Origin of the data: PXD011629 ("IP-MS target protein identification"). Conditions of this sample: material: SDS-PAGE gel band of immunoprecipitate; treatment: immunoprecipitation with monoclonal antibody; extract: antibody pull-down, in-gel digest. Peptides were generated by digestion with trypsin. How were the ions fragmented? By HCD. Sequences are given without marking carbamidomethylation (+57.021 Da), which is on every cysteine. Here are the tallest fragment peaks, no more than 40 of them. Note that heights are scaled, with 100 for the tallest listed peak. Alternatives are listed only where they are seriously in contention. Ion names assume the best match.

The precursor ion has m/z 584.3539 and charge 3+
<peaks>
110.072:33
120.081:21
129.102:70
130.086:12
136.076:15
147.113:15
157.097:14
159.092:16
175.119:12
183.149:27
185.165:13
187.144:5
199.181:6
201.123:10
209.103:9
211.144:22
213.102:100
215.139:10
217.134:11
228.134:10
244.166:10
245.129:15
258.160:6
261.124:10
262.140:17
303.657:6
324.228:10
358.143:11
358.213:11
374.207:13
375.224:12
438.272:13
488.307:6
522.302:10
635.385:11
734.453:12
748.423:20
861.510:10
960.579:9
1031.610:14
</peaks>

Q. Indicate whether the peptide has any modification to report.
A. No, none.

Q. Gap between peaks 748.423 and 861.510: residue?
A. The gap comes to 113.087. The residue that fits is leucine or isoleucine (L/I), residue mass 113.084.

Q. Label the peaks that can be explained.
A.
Imm-H 110.072
a2 129.102
y1-NH3 130.086
Imm-Y 136.076
y1 147.113
b2 157.097
y2 262.140
LPY internal 374.207
y3 375.224
y4 488.307
y6 748.423
y7 861.510
y8 960.579
y9 1031.610

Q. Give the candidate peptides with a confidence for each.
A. GVLVTLHAVLPYLLDK
Conf.: 0.99

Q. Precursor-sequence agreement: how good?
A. The expected m/z is 584.3537, making the error +0.3 ppm.

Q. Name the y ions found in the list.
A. y1, y2, y3, y4, y6, y7, y8 and y9.